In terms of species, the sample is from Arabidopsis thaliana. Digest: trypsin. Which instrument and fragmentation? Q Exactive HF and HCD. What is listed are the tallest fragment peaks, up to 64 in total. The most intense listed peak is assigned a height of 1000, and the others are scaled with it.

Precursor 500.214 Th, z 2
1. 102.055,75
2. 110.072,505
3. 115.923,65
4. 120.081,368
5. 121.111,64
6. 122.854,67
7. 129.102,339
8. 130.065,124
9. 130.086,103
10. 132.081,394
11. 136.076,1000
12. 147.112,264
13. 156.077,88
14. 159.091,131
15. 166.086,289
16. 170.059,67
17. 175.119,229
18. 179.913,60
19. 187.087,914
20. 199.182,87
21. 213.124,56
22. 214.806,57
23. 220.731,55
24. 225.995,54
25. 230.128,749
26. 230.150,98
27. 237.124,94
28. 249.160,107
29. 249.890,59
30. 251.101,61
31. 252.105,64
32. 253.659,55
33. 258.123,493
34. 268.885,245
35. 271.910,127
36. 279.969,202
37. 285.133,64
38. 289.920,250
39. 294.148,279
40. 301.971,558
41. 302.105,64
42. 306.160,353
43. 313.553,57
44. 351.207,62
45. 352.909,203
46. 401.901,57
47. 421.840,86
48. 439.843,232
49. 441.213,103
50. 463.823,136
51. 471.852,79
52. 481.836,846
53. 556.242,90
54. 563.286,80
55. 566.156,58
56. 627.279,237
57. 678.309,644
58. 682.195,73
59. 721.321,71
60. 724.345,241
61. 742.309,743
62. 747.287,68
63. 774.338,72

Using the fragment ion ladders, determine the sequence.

The precursor's neutral mass is 998.413 Da, given m/z 500.214 and charge 2+.

y ions, from the C-terminus, starting at water plus a proton (19.018):
y1 147.112: +128.094 = K
y2 294.148: +147.036 = M(+15.99)
y3 441.213: +147.065 = F
y4 556.242: +115.029 = D
y5 627.279: +71.037 = A
y6 742.309: +115.030 = D
Remainder from the last y ion to MH+: 257.11 = tentatively A + W, or E + Q, order unknown

Reading, N- to C-terminus: <gap 257.11>DADFM[+15.9949]K (unresolved stretches are given as masses).

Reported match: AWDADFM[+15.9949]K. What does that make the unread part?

- AW: calculated 257.116, observed 257.11
Its calculated mass is 998.417 Da, and the precursor gives 998.413.

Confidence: confident
Fragment annotation: a2 (230.128); y6 (742.309); y6-CH4SO (678.309); b2 (258.123); imm(F) (120.081); y1-H2O (129.102); y2 (294.148); y1 (147.112); y5 (627.279); imm(W) (159.091); y1-NH3 (130.086); y3 (441.213); y2-CH4SO (230.150); y4 (556.242)